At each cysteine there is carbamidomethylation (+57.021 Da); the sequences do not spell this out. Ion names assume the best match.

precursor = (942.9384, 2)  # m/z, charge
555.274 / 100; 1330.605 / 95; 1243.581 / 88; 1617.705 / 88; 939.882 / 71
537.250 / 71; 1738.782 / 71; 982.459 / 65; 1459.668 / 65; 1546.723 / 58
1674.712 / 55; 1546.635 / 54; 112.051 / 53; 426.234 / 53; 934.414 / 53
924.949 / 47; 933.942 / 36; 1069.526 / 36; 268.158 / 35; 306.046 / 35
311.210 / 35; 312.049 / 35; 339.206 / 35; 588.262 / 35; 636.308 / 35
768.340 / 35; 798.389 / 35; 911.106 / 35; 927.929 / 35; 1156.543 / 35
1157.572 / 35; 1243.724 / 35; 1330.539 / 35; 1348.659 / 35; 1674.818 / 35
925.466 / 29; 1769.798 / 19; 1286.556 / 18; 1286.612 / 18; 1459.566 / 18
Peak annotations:
- y5, 537.25
- y6, 636.31
- y10, 982.46
- y12, 1156.54
- y13, 1243.58
- y14, 1330.61
- y15, 1459.67
- y17, 1617.71
- y18, 1674.71
- b4, 339.21
- b5, 426.23
- b6, 555.27
- b19, 1738.78
- y19-H2O, 1769.80
- a4, 311.21
- p-H2O++, 933.94
- p-NH3++, 934.41
Proposed sequence: PIGASESSSSGTSTVSSTDK (very high, 99%)
Modifications: none | Theoretical neutral mass: 1883.8596 Da | Share of listed intensity explained: 54% | Cleavages seen: 11 of 19 | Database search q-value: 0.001 | Precursor neutral mass: 1883.862 Da

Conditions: The sample originates from Arabidopsis thaliana. The digesting enzyme was trypsin. Recorded on TripleTOF 5600.